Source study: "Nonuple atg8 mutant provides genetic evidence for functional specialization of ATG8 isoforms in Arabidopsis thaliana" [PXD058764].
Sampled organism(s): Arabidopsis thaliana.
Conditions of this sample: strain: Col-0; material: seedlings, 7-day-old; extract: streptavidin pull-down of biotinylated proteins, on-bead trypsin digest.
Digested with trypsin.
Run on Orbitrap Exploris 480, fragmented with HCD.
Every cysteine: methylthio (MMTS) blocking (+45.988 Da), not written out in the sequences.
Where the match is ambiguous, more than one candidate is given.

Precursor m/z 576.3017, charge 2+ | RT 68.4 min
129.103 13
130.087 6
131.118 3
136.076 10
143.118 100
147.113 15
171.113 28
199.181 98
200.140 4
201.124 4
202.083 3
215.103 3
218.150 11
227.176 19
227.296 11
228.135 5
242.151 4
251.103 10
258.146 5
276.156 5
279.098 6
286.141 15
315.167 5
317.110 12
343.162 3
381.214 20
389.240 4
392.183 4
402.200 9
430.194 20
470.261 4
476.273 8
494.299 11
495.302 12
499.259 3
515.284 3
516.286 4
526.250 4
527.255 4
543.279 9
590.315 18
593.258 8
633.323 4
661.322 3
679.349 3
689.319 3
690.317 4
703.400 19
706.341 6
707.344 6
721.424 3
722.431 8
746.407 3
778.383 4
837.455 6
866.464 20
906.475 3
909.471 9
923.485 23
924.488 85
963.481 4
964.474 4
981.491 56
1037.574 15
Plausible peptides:
- AVDYLNSLEK (0.99)
Modified residues: none
Elemental formula: C51H82N12O18
Calculated monoisotopic mass: 1150.5870 Da
Precursor error: +1.6 ppm
Backbone bonds with an ion: 8 of 9
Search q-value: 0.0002
Precursor neutral mass: 1150.589 Da
Order not fixed by the main ion series: A1-V2
Assigned peaks:
- y1-H2O, 129.103
- y1-NH3, 130.087
- immonium Y, 136.076
- a2, 143.118
- y1, 147.113
- b2, 171.113
- a3, 258.146
- y2, 276.156
- b3, 286.141
- int LNS, 315.167
- y3, 389.240
- int DYL, 392.183
- y4, 476.273
- y5, 590.315
- y6, 703.400
- y7, 866.464
- y8-H2O, 963.481
- y8, 981.491